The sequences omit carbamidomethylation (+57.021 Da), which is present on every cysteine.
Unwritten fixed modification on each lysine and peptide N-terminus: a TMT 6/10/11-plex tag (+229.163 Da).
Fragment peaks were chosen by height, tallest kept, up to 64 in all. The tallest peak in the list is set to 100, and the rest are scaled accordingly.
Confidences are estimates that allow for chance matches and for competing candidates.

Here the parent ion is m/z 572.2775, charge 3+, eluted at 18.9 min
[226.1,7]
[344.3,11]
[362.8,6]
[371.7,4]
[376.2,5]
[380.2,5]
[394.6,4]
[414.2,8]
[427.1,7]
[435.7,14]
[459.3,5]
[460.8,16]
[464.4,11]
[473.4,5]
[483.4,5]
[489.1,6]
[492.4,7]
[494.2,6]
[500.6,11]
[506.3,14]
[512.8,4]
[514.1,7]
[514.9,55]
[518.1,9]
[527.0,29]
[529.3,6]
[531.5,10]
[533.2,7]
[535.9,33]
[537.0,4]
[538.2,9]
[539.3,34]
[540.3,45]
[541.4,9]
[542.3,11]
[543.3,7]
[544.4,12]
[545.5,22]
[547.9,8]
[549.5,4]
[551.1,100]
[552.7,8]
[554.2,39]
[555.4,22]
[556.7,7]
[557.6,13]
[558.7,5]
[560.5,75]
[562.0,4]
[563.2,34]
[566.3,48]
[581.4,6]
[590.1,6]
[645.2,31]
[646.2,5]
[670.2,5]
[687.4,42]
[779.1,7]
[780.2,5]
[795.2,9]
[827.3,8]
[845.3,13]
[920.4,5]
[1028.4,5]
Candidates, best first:
1. GDENPQGTPTGEGAR	secure
Elemental formula: C66[13C]4H112N21[15N]O28
Backbone bonds with an ion: 6 of 14
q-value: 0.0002
Order not fixed by the main ion series: G1-E3, P5-Q6, T10-R15
Annotation:
ion	m/z
b8 2+	514.9
prec-H2O 3+	566.3
y7	687.4
b9-H2O 2+	554.2
b9 2+	563.2
y11 2+	535.9
b4	645.2
y11-H2O 2+	527.0
b6 2+	435.7
y9	845.3
b7 2+	464.4
y7 2+	344.3
b3	531.5
b4 13C	646.2
b8	1028.4
y8 2+	394.6

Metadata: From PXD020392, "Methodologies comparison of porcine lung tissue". In terms of species, the sample is from Sus scrofa domesticus. The sample: material: lung tissue; tmt mix: control and hydrogen sulfide inhalation lung samples; fraction: fraction 4. For digestion, trypsin was used. Instrument: Orbitrap Fusion Lumos; fragmentation: CID. Fragment masses are of low resolution, good to about 0.5 m/z.